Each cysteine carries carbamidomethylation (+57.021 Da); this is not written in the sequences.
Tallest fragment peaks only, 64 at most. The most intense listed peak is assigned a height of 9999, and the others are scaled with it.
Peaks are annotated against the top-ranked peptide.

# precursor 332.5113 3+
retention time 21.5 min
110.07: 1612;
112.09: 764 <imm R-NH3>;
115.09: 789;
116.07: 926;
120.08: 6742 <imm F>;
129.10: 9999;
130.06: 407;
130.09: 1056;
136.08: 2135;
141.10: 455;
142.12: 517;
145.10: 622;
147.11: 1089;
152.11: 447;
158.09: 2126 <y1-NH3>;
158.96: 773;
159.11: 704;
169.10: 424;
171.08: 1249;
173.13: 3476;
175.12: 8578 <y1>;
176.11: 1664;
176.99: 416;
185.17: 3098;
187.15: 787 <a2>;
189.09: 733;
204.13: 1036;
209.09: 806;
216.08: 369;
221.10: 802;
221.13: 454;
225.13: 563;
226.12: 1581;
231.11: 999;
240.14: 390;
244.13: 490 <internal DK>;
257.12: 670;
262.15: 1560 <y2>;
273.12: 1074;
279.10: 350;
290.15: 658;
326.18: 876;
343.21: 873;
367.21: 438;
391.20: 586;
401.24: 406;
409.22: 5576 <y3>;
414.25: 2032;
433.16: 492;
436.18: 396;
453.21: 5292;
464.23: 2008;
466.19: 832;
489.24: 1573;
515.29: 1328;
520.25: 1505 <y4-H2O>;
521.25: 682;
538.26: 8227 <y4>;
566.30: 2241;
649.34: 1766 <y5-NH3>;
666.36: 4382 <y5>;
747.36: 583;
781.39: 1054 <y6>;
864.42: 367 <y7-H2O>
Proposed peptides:
* LTDKEFSR, 0.99
PTMs: none | Theoretical neutral mass: 994.5084 Da | Precursor error: +3.7 ppm | Explained intensity: 41% | Bond coverage: 6 of 7 | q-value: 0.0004

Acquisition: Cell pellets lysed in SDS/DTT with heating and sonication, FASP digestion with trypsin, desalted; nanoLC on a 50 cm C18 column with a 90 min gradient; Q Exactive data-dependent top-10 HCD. Recorded for this sample: material: cell pellet. enzyme=trypsin. Instrument of acquisition: Q Exactive.